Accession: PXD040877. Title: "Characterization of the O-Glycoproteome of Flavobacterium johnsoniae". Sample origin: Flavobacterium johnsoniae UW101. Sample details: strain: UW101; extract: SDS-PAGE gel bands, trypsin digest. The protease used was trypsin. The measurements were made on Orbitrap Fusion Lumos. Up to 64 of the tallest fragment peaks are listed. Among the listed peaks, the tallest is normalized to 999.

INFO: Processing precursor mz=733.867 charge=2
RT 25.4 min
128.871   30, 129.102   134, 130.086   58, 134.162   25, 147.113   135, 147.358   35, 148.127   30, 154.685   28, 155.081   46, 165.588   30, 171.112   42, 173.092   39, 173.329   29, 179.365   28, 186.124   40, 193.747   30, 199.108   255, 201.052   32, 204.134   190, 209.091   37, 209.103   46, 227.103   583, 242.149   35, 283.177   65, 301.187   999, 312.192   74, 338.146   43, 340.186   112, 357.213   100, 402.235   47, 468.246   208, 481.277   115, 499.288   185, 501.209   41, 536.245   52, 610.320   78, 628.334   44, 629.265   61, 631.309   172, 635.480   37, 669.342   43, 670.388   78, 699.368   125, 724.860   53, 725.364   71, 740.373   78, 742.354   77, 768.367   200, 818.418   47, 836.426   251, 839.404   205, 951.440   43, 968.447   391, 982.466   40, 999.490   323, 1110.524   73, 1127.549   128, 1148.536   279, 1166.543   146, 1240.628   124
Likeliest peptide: [Delta:H(2)C(2)]-EALQYHAEPTPGK [0.90]
Calculated mass: 1465.7201 Da
From protein: Malate dehydrogenase (Oxaloacetate-decarboxylating) (NADP(+))., Phosphate acetyltransferase (Fjoh_1651, A5FJD9)
Residues the ladder does not order: E1-A2
Matched peaks:
128.871   30 <none>, 129.102   134 <y1-H2O>, 130.086   58 <y1-NH3>, 134.162   25 <none>, 147.113   135 <y1>, 147.358   35 <none>, 148.127   30 <none>, 154.685   28 <none>, 155.081   46 <internal-PG>, 165.588   30 <none>, 171.112   42 <none>, 173.092   39 <none>, 173.329   29 <none>, 179.365   28 <none>, 186.124   40 <y2-H2O>, 193.747   30 <none>, 199.108   255 <a2>, 201.052   32 <none>, 204.134   190 <y2>, 209.091   37 <b2-H2O>, 209.103   46 <internal-HA>, 227.103   583 <b2>, 242.149   35 <internal-LQ>, 283.177   65 <y3-H2O>, 301.187   999 <y3>, 312.192   74 <a3>, 338.146   43 <internal-HAE>, 340.186   112 <b3>, 357.213   100 <none>, 402.235   47 <y4>, 468.246   208 <b4>, 481.277   115 <y5-H2O>, 499.288   185 <y5>, 501.209   41 <internal-YHAE>, 536.245   52 <none>, 610.320   78 <y6-H2O>, 628.334   44 <y6>, 629.265   61 <none>, 631.309   172 <b5>, 635.480   37 <none>, 669.342   43 <none>, 670.388   78 <none>, 699.368   125 <y7>, 724.860   53 <p-H2O++>, 725.364   71 <p-H2O++ M+1>, 740.373   78 <a6>, 742.354   77 <none>, 768.367   200 <b6>, 818.418   47 <y8-H2O>, 836.426   251 <y8>, 839.404   205 <b7>, 951.440   43 <none>, 968.447   391 <b8>, 982.466   40 <y9-NH3>, 999.490   323 <y9>, 1110.524   73 <y10-NH3>, 1127.549   128 <y10>, 1148.536   279 <b10-H2O>, 1166.543   146 <b10>, 1240.628   124 <y11>